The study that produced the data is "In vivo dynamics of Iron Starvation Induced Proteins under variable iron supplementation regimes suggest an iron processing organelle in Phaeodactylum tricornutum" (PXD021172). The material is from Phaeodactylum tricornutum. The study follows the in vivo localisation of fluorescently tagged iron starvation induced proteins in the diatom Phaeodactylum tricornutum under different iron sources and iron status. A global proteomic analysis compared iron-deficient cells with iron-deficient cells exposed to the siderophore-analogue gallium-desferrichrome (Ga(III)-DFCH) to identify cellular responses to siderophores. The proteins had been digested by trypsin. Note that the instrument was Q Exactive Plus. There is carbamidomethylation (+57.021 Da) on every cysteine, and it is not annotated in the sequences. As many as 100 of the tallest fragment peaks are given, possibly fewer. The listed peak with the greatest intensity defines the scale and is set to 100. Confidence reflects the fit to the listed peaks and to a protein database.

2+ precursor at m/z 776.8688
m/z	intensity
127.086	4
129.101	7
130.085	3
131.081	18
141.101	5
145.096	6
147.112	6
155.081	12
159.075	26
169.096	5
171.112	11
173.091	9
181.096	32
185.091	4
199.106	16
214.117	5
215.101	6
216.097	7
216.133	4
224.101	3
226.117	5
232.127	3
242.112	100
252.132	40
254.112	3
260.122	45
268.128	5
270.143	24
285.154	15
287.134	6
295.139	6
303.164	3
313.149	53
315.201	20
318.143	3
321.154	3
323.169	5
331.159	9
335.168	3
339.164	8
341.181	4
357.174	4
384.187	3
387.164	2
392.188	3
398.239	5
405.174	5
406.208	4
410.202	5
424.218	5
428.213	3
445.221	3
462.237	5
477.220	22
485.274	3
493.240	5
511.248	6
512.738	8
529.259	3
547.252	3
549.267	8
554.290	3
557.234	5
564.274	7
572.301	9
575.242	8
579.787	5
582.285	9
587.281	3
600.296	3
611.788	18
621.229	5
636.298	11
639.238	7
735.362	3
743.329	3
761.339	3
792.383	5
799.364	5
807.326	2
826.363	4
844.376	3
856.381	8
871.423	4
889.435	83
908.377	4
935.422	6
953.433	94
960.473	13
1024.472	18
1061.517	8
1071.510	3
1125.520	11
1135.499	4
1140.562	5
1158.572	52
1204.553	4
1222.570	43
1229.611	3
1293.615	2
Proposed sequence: SATAPTAPGYSSM[Oxidation]PAK
Confidence: 99%
Mods: oxidation on M13; Monoisotopic mass: 1551.7239 Da; Error: -0.6 ppm; Backbone bonds with an ion: 13 of 15; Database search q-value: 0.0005; Protein's organism: Phaeodactylum tricornutum; Neutral mass: 1551.723 Da; Stretches of unproven order: S1-A2, P14-A15
Labelled peaks: {"y1": 147.112, "y3": 315.201, "y4": 462.237, "y5": 549.267, "y6": 636.298, "y7": 799.364, "y8": 856.381, "y9": 953.433, "y9++": 477.220, "y10": 1024.472, "y10++": 512.738, "y11": 1125.520, "y12": 1222.570, "y12++": 611.788, "y13": 1293.615, "b2": 159.075, "b3": 260.122, "b4": 331.159, "b5": 428.213, "b6": 529.259, "b7": 600.296, "y1-H2O": 129.101, "y1-NH3": 130.085, "y4-CH4SO": 398.239, "y7-CH4SO": 735.362, "y8-CH4SO": 792.383, "y9-CH4SO": 889.435, "y9-H2O": 935.422, "y9-CH4SO++": 445.221, "y10-CH4SO": 960.473, "y11-CH4SO": 1061.517, "y12-CH4SO": 1158.572, "y12-H2O": 1204.553, "y12-CH4SO++": 579.787, "y13-CH4SO": 1229.611, "b3-H2O": 242.112, "b4-H2O": 313.149, "b5-H2O": 410.202, "b6-H2O": 511.248, "b7-H2O": 582.285, "a2": 131.081, "a3": 232.127, "a4": 303.164, "a7": 572.301, "int PG-CO": 127.086, "int AP-CO": 141.101, "int AT-CO": 145.096, "int PG": 155.081, "int AP": 169.096, "int PT-CO": 171.112, "int AT": 173.091, "int PT-H2O": 181.096, "int PT": 199.106, "int APG": 226.117, "int TAP-H2O": 252.132, "int TAP": 270.143, "int PGY": 318.143, "int ATAP": 341.181, "int PGYS": 405.174, "int PTAPG": 424.218, "int PTAPGY": 587.281, "int PGYSSM[Oxidation]": 639.238}